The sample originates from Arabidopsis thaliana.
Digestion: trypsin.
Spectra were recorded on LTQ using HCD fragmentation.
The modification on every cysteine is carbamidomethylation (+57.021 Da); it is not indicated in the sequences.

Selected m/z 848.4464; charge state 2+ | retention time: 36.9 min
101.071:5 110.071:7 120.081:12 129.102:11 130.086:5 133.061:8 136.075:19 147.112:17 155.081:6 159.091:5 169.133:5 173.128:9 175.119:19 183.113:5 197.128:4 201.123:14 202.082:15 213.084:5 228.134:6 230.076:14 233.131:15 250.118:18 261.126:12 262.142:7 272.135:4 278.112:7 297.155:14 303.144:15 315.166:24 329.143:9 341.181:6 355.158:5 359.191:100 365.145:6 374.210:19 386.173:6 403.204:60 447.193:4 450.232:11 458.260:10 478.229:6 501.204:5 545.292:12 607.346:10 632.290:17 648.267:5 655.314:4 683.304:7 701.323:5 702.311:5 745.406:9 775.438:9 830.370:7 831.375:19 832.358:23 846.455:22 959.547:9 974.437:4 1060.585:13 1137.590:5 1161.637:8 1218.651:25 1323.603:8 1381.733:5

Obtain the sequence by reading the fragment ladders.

In neutral form, the 2+ precursor at m/z 848.4464 has a mass of 1694.878 Da.

The y series is read from the C-terminus and starts from water plus a proton (19.018):
y1 147.112: +128.094 = K
y2 262.142: +115.030 = D
y3 359.191: +97.049 = P
y4 458.260: +99.069 = V
y5 545.292: +87.032 = S
y7 745.406: +200.114 = a gap that may be L/I + S, or T + V (this step gives no order)
y8 846.455: +101.049 = T
y9 959.547: +113.092 = L/I
y10 1060.585: +101.038 = T
y11 1161.637: +101.052 = T
y12 1218.651: +57.014 = G
MH+ exceeds the last y ion by 477.23, corresponding to a gap (residues unknown)

b-ion ladder, read starting at the N-terminus, from a single proton (1.007):
b2 201.123: +200.116 = a gap that may be L/I + S, or T + V (this step gives no order)
b3 315.166: +114.043 = N
b4 478.229: +163.063 = Y

That gives {200.116}NYGTTLT{200.114}SVPDK; these steps do not settle the rest. Mass does not tell L from I, so L stands for either.

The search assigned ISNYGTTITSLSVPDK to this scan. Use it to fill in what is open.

The gap of 200.116 is IS, calculated 200.116.
The gap of 200.114 is SL, calculated 200.116.
Calculated mass 1694.873 Da; observed 1694.878 Da.

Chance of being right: 99%
Fragment ions: {"147.112": "y(1)+", "262.142": "y(2)+", "359.191": "y(3)+", "458.260": "y(4)+", "545.292": "y(5)+", "745.406": "y(7)+", "846.455": "y(8)+", "959.547": "y(9)+", "1060.585": "y(10)+", "1161.637": "y(11)+", "1218.651": "y(12)+", "201.123": "b(2)+", "315.166": "b(3)+", "478.229": "b(4)+", "129.102": "y(1)-H2O+", "130.086": "y(1)-NH3+", "341.181": "y(3)-H2O+", "183.113": "b(2)-H2O+", "297.155": "b(3)-H2O+", "173.128": "a(2)+", "450.232": "a(4)+", "169.133": "internal VP-CO", "197.128": "internal VP", "202.082": "internal SN", "250.118": "internal NY-CO", "278.112": "internal NY", "365.145": "internal SNY", "136.075": "Imm-Y"}